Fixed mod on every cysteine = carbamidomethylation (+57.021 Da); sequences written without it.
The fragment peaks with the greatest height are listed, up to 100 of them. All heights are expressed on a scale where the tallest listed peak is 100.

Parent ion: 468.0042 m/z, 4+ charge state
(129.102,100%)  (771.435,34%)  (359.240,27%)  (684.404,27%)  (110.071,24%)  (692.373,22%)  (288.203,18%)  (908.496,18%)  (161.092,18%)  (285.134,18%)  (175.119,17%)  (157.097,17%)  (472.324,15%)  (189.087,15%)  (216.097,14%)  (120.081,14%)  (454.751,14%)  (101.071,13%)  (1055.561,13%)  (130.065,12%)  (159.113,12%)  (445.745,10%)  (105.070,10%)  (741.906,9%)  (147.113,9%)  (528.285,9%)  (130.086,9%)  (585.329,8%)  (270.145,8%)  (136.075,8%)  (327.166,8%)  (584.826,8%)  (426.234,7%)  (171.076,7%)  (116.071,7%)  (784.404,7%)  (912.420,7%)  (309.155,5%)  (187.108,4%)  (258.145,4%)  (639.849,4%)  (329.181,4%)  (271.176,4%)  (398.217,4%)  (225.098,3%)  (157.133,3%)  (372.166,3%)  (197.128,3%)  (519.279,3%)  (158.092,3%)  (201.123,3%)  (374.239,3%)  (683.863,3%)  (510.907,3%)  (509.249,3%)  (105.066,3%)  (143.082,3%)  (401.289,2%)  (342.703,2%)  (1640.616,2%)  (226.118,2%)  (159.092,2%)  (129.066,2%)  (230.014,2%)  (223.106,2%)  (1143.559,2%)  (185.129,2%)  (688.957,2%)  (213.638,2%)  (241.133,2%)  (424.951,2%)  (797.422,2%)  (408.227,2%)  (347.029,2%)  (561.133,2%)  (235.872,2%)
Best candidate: (ac)-GVTSVSQIFHSPDLAIR (high)
Elemental formula: C83H133N23O26; Calculated mass: 1867.9792 Da; Error: +4.5 ppm; Source protein: Plasma protease C1 inhibitor (SERPING1, P05155); Order taken from the database: G1-S4, S6-Q7, P12-D13
Annotation:
y7: 771.435
y3: 359.240
y6: 684.404
immonium H: 110.071
y12^2: 692.373
y2: 288.203
y8: 908.496
int(TS-CO): 161.092
int(FH): 285.134
y1: 175.119
y4: 472.324
int(TS): 189.087
int(SQ): 216.097
immonium F: 120.081
y8^2: 454.751
immonium Q: 101.071
y9: 1055.561
int(SV-CO): 159.113
y8-H2O^2: 445.745
y13^2: 741.906
y9^2: 528.285
y10^2 M+1: 585.329
y10^2: 584.826
int(TS-H2O): 171.076
int(SV): 187.108
y11-H2O^2: 639.849
int(SQI): 329.181
y2-NH3: 271.176
int(IFH): 398.217
int(HS): 225.098
int(LA-CO): 157.133
int(FHS): 372.166
y9-H2O^2: 519.279
y1-NH3: 158.092
int(VT): 201.123
y12-NH3^2: 683.863
y6^2: 342.703
int(LA): 185.129

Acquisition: Taxonomy: Homo sapiens. The enzyme used for digestion was trypsin. The technique used to fragment the peptides was HCD.